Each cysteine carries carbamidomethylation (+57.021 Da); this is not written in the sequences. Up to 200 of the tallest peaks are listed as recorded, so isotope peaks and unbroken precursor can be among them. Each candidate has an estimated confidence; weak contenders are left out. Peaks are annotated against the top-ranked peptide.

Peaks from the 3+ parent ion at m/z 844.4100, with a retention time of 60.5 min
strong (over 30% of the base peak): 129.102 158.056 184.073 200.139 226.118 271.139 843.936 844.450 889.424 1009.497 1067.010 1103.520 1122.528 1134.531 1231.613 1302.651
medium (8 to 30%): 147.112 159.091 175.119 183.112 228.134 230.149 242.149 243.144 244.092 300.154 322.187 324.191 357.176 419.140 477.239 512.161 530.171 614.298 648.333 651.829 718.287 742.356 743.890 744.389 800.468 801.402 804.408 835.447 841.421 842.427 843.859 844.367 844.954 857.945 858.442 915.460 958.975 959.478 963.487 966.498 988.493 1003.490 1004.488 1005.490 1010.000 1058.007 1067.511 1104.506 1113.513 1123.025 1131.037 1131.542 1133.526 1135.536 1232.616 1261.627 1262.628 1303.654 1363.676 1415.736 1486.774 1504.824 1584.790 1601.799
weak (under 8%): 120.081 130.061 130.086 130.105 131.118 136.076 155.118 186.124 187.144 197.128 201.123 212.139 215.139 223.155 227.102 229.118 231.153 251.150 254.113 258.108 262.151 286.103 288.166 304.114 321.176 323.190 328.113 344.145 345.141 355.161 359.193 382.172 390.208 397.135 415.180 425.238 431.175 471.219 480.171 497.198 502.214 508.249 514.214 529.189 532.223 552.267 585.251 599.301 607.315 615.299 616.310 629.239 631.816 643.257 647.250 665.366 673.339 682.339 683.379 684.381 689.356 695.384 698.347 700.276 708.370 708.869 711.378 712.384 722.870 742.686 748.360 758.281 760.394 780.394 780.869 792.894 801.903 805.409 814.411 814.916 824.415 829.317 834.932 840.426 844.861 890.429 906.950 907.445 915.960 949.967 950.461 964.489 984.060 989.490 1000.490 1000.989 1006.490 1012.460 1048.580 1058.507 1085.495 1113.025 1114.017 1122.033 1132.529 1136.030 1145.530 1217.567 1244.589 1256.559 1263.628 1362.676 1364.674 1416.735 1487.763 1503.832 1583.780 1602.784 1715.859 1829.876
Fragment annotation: y1 +R 175.119 | y2 +S 262.151 | y3 +Q 390.208 | y4 +S 477.239 | y5 +H 614.298 | y6 +Q 742.356 | y7 +F 889.424 | y8 +V 988.493 | y9 +D 1103.520 | y9++ 552.267 | y10 +K 1231.613 | y10++ 616.310 | y11 +A 1302.651 | y11++ 651.829 | y12 +I 1415.736 | y12++ 708.370 | y13 +A 1486.774 | y13++ 743.890 | y14 +D 1601.799 | y14++ 801.402 | y15++ +L 857.945 | y16++ +D 915.460 | y17++ +S 958.975 | y18++ +T 1009.497 | y19++ +D 1067.010 | y20++ +Q 1131.037 | b1 +[+43.0058]-N 158.056 | b2 +I 271.139 | y14-H2O 1583.780 | y14-NH3++ 792.894 | y16-NH3++ 906.950 | y17-H2O++ 949.967 | y18-H2O++ 1000.490 | y19-H2O++ 1058.007 | y20-H2O++ 1122.033 | y20-NH3++ 1122.528 | b2-NH3 254.113 | b3-NH3 382.172 | b4-NH3 497.198 | a1 130.061 | a2 243.144 | int AK 200.139 | int DL-CO 201.123 | int DL 229.118 | int IQ 242.149 | int QD 244.092 | int DTS-H2O 286.103 | int LDA 300.154 | int DTS 304.114 | int DLD 344.145 | int QDT 345.141 | int IQD 357.176 | int DLDA 415.180 | int DTSD 419.140 | int SDLD 431.175 | Imm-F 120.081 | y5 13C 615.299 | y12++ 13C 708.869 | y13++ 13C 744.389 | y14++ 13C 801.903 | y15++ 13C 858.442 | y7 13C 890.429 | y16-NH3++ 13C 907.445 | y16++ 13C 915.960 | y17-H2O++ 13C 950.461 | y17++ 13C 959.478 | y8 13C 989.490 | y18-H2O++ 13C 1000.989 | y18++ 13C 1010.000 | y19-H2O++ 13C 1058.507 | y19++ 13C 1067.511 | y20-NH3++ 13C 1123.025 | y20++ 13C 1131.542 | y10 13C 1232.616 | y11 13C 1303.654 | y12 13C 1416.735
Ranked matches: {"[+43.0058]-NIQDTSDLDAIAKDVFQHSQSR": 0.99}
PTMs: carbamylation on the N-terminus
Elemental formula: C105H167N33O40
Theoretical neutral mass: 2530.2048 Da
Error: +1.3 ppm
Matched intensity: 52%
Cleavages seen: 21 of 21
Protein match: Constitutive coactivator of PPAR-gamma-like protein 1 (FAM120A, Q9NZB2)
Protein positions: 292-313
Precursor neutral mass: 2530.208 Da

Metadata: Sample organism: Homo sapiens. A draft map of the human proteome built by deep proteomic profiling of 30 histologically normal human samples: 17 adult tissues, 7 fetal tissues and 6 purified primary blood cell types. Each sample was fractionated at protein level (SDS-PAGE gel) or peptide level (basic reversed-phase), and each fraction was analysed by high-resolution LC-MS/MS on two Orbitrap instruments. Sample conditions: clinical group: histologically normal; time: fetal; material: testis; extract: basic reversed-phase peptide fractionation; method: basic reversed-phase fractionation, LTQ Orbitrap Elite; fraction: 08. Digestion: trypsin. Peptide fragmentation: HCD.